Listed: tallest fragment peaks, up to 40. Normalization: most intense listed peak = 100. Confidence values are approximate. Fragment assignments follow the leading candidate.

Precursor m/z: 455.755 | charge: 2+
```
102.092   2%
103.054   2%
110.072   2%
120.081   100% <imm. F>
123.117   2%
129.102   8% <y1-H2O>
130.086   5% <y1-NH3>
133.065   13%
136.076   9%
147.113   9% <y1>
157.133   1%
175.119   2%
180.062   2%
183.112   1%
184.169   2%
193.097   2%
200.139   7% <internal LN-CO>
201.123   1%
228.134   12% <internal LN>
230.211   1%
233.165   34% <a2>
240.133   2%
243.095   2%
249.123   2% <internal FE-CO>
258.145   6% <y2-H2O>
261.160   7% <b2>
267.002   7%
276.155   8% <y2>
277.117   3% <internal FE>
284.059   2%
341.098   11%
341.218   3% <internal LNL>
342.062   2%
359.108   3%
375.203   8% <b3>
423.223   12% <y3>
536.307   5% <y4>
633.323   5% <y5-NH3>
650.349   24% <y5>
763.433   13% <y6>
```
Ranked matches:
- FLNLFEK 99%
PTMs: none
Intensity explained: 79%
Precursor neutral mass: 909.495 Da

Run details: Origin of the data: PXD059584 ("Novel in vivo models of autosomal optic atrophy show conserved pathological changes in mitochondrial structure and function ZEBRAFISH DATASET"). Material from Danio rerio was analysed. Experimental condition: material: larval heads. The digesting enzyme was trypsin. Instrument: Q Exactive. Multiply charged fragments may be listed at their singly charged m/z, since the data were charge-deconvoluted.